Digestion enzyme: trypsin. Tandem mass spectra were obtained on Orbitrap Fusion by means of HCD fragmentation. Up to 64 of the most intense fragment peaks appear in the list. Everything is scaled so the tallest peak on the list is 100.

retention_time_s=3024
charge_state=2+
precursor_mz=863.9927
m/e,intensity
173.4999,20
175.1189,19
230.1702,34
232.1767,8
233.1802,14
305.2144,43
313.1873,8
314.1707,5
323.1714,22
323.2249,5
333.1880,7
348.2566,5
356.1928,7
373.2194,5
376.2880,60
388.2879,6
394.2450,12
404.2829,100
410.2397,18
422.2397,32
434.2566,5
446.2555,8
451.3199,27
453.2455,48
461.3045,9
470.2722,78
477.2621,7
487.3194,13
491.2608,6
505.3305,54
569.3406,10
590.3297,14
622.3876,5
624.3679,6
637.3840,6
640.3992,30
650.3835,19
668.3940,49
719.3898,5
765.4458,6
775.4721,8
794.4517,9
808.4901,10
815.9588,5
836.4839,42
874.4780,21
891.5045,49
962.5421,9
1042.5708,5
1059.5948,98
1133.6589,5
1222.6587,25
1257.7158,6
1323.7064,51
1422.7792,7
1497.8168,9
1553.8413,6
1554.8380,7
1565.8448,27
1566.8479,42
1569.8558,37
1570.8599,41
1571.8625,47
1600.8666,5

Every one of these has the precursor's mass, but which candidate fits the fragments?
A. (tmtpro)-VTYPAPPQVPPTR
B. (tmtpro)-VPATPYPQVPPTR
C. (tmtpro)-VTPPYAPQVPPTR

A fits best.

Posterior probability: 99%
Fragment assignments: 175.1189: y1; 305.2144: cleaved tag; 323.1714: PPQ internal; 356.1928: y3-NH3; 373.2194: y3; 376.2880: a1; 404.2829: b1; 422.2397: PPQV internal; 446.2555: y8++; 453.2455: y4-NH3; 470.2722: y4; 487.3194: b2-H2O; 491.2608: PAPPQ internal; 505.3305: b2; 569.3406: y5; 590.3297: PAPPQV internal; 640.3992: a3; 650.3835: b3-H2O; 668.3940: b3; 765.4458: b4; 794.4517: y7; 808.4901: a5; 836.4839: b5; 874.4780: y8-NH3; 891.5045: y8; 962.5421: y9; 1042.5708: y10-NH3; 1059.5948: y10; 1222.6587: y11; 1257.7158: b9; 1323.7064: y12